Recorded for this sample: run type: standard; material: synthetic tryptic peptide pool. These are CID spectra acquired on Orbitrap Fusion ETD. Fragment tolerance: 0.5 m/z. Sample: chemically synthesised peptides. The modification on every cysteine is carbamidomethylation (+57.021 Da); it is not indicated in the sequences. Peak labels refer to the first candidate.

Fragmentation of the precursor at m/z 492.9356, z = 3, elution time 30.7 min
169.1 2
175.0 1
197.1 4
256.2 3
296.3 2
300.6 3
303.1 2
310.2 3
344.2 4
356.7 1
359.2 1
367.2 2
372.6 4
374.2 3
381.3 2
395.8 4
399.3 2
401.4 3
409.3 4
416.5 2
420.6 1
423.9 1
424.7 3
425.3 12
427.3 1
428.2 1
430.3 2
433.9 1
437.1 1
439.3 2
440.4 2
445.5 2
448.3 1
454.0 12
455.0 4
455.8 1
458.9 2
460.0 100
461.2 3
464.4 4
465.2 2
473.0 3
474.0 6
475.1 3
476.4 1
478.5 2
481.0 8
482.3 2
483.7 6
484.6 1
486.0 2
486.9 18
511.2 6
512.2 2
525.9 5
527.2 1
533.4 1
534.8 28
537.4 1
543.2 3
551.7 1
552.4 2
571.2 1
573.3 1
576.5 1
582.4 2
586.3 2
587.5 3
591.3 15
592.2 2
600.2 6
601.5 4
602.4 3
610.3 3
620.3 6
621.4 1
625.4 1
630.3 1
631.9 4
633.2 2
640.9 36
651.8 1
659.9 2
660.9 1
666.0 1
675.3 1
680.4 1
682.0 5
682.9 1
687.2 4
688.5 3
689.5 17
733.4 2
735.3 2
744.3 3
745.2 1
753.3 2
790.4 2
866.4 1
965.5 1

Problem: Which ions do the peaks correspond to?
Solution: [(543.2, "y5+"), (600.2, "y6+ +G"), (300.6, "y6++"), (687.2, "y7+ +S"), (344.2, "y7++"), (744.3, "y8+ +G"), (372.6, "y8++"), (534.8, "y11++ +PNI"), (591.3, "y12++ +L"), (640.9, "y13++ +V"), (689.5, "y14++ +P"), (460.0, "y14+++"), (197.1, "b2+ +VP"), (409.3, "b4+ +VL"), (620.3, "b6+ +PN"), (367.2, "b7++ +I"), (790.4, "b8+ +G"), (454.0, "y14-H2O+++"), (621.4, "b6+ M+1"), (745.2, "y8+ M+1")]

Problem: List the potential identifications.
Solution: VPVLPNIGSGGSSHR (0.99)

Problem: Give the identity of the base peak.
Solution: The peak at m/z 460.0 comes from y14+++, that is, the last 14 residues (PVLPNIGSGGSSHR), charge 3+.

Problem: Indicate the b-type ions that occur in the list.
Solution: b2, b4, b6, b7 and b8.

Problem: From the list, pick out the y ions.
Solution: y5, y6, y7, y8, y11, y12, y13 and y14.